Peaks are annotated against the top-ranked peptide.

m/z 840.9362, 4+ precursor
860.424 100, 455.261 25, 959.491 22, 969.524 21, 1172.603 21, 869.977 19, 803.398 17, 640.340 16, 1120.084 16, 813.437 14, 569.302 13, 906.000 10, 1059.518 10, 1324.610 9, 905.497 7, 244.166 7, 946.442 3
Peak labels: y2+ = 244.166; y4+ = 455.261; y5+ = 569.302; y6+ = 640.340; y7+ = 803.398; y8+ = 860.424; y9+ = 959.491; y12+ = 1324.610; b8+ = 946.442; b9+ = 1059.518; b10+ = 1172.603; b14++ = 813.437; b15++ = 869.977; b16++ = 905.497; b17++ = 969.524; b20++ = 1120.084; b16++ iso1 = 906.000
Peptide call: EAHAFINYLLKPEVIAQVSDYVGYANPNPK
Confidence: 0.99
Modified residues: none
Chemical formula: C156H234N38O45
Precursor error: -1.0 ppm
Intensity explained: 100%
Bonds covered: 16 of 29
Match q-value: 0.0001
Order not fixed by the main ion series: E1-Y8, K11-V14, S19-D20, P27-N28, P29-K30

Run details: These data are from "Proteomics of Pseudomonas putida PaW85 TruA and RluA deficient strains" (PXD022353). Sample organism: Pseudomonas putida KT2440. Recorded for this sample: strain: PaW85 (KT2440 isogenic); material: whole cells; genotype: truA deletion; medium: M9 glucose + casamino acids; time: mid-log phase. Proteins were subjected to digestion with trypsin. Spectrometer: LTQ Orbitrap XL.